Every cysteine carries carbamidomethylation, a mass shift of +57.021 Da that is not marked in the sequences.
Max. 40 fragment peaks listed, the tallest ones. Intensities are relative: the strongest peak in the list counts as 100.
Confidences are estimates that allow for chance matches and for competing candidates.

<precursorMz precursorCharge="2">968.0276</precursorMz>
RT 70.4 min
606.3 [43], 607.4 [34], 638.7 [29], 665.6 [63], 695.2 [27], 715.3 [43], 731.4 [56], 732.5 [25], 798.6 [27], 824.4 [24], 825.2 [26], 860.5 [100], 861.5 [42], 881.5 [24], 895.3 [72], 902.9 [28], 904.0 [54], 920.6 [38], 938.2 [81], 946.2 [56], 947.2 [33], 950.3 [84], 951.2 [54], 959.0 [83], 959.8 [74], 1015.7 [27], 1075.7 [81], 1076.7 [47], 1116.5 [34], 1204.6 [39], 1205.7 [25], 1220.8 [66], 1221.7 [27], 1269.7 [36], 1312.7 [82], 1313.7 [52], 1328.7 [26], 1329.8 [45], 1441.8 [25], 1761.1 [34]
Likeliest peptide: LIIHEPTRDEAIMAGIR (near certain)
Precursor mass error: -0.1 ppm
Explained intensity: 42%
Observed mass: 1934.041 Da
Order not fixed by the main ion series: H4-E5, P6-D9, A11-I12, M13-G15
Interpreted peaks: 606.3 = b5; 665.6 = y12++; 695.2 = b12++; 731.4 = y7; 732.5 = y7 iso1; 798.6 = y14++; 824.4 = b15++; 860.5 = y8; 861.5 = y8 iso1; 959.0 = precursor-H2O++; 1075.7 = b9; 1076.7 = b9 iso1; 1204.6 = b10; 1205.7 = b10 iso1; 1329.8 = y12; 1441.8 = y13-NH3; 1761.1 = b16

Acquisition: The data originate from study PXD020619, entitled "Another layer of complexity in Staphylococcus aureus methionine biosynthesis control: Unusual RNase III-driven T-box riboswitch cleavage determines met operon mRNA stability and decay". Sample: Staphylococcus aureus subsp. aureus str. Newman. The sample: strain: Newman; material: cells; medium: chemically defined medium without methionine; treatment: methionine addition after methionine deprivation; dose: 10 mM methionine; time: 60 min after methionine addition; method: Orbitrap Elite, label-free. The protein sample was treated with trypsin for digestion. Peptides were fragmented with CID. Fragment tolerance: 0.5 m/z.